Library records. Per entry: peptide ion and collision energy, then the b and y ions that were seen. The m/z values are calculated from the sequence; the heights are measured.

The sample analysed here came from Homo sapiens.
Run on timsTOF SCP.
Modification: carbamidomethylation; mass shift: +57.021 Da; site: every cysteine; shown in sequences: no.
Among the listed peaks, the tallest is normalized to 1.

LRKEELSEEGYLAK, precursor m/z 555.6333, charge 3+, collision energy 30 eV
264.169 : 0.53 b4^2+
331.234 : 0.45 y3
385.232 : 1.00 b6^2+
428.748 : 0.52 b7^2+
448.722 : 0.38 y8^2+
493.269 : 0.37 b8^2+
494.297 : 0.57 y4
527.330 : 0.43 b4
551.319 : 0.58 y5
557.791 : 0.55 b9^2+
586.301 : 0.47 b10^2+
656.373 : 0.53 b5
667.833 : 0.48 b11^2+
680.361 : 0.50 y6
698.354 : 0.50 y12^2+
769.457 : 0.23 b6
809.404 : 0.35 y7
856.489 : 0.26 b7
896.436 : 0.44 y8
985.531 : 0.14 b8
1171.595 : 0.04 b10
1334.659 : 0.38 b11

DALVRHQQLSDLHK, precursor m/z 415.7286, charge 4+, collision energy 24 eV
284.172 : 0.67 y2
397.256 : 0.54 y3
410.725 : 0.27 b7^2+
474.754 : 0.60 b8^2+
512.283 : 0.34 y4
531.296 : 0.48 b9^2+
574.812 : 1.00 b10^2+
599.315 : 0.59 y5
631.342 : 0.08 y10^2+
692.384 : 0.32 b6
712.399 : 0.44 y6
737.418 : 0.51 y12^2+
840.457 : 0.41 y7

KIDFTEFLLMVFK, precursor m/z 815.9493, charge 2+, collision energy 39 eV
242.186 : 0.67 b2
294.181 : 0.94 y2
357.213 : 0.37 b3
393.250 : 0.49 y3
524.290 : 0.59 y4
605.329 : 0.29 b5
637.374 : 1.00 y5
734.372 : 0.31 b6
750.458 : 0.44 y6
881.440 : 0.43 b7
994.524 : 0.38 b8
1026.569 : 0.49 y8
1107.609 : 0.42 b9
1238.649 : 0.32 b10

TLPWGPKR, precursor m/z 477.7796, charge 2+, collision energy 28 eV
215.139 : 0.23 b2
303.214 : 0.23 y2
400.267 : 0.31 y3
457.288 : 0.50 y4
643.367 : 0.34 y5
740.420 : 1.00 y6

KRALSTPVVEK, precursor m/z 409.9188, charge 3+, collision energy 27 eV
375.224 : 0.26 y3
427.266 : 1.00 b8^2+
469.325 : 0.42 b4
556.357 : 0.90 b5
571.345 : 0.34 y5
657.404 : 0.60 b6
853.525 : 0.65 b8

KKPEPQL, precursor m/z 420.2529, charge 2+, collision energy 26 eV
357.213 : 0.97 y3
483.293 : 1.00 b4
486.256 : 0.86 y4
580.345 : 0.78 b5
583.309 : 0.60 y5
708.404 : 0.86 b6
711.404 : 0.76 y6

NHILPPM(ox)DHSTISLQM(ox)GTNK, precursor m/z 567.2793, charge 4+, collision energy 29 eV
252.109 : 0.55 b2
347.663 : 0.96 y6^2+
362.203 : 0.49 y3
365.193 : 0.93 b3
419.225 : 0.78 y4
478.277 : 0.37 b4
566.260 : 0.86 y5
579.772 : 0.64 b10^2+
630.296 : 0.15 b11^2+
686.838 : 0.85 b12^2+
694.319 : 1.00 y6
724.346 : 0.78 y13^2+
730.354 : 0.97 b13^2+
846.390 : 0.43 y15^2+
894.435 : 0.54 y8

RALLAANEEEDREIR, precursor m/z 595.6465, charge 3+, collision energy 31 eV
287.177 : 0.33 y4^2+
288.203 : 1.00 y2
355.719 : 0.41 b7^2+
409.212 : 0.36 y6^2+
454.314 : 0.26 b4
473.733 : 0.58 y7^2+
525.351 : 0.18 b5
595.276 : 0.46 y9^2+
596.388 : 0.24 b6
666.313 : 0.42 y11^2+
684.847 : 0.44 b12^2+
688.374 : 0.21 y5
710.431 : 0.29 b7
749.368 : 0.30 b13^2+
779.397 : 0.40 y13^2+
805.910 : 0.31 b14^2+
814.916 : 0.38 y14^2+
839.473 : 0.14 b8
968.516 : 0.10 b9

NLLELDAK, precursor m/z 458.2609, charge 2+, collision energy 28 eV
228.134 : 0.12 b2
333.177 : 1.00 y3
341.218 : 0.13 b3
575.304 : 0.83 y5
688.388 : 1.00 y6
698.372 : 0.18 b6
801.472 : 0.11 y7